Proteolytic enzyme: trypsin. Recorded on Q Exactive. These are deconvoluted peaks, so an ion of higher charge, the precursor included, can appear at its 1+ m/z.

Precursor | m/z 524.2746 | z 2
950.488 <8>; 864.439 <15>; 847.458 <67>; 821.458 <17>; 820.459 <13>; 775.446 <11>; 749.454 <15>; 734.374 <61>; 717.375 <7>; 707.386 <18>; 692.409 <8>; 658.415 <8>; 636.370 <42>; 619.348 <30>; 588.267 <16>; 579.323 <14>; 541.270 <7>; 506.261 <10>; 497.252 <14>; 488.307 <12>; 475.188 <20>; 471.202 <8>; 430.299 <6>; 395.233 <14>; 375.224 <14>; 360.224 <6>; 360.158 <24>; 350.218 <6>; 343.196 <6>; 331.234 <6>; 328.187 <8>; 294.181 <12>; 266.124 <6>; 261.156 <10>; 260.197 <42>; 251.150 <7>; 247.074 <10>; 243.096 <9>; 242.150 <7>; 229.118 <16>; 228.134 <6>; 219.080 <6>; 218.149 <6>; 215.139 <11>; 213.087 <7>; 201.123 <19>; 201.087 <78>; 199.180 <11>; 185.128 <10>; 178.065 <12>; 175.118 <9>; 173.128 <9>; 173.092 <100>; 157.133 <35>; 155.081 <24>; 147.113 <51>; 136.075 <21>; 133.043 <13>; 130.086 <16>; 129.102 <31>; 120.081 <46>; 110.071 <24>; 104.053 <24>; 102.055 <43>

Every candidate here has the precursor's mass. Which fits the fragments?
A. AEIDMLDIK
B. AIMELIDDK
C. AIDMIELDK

A
The number of matched b and y ions is 8 for A, 2 for B and 3 for C.

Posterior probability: 0.99
Fragment ions:
* 102.055 = E immonium
* 104.053 = M immonium
* 129.102 = y1-H2O
* 130.086 = y1-NH3
* 147.113 = y1
* 173.092 = a2
* 201.087 = b2
* 260.197 = y2
* 360.158 = int. IDM
* 375.224 = y3
* 475.188 = int. DMLD
* 488.307 = y4
* 619.348 = y5
* 734.374 = y6
* 847.458 = y7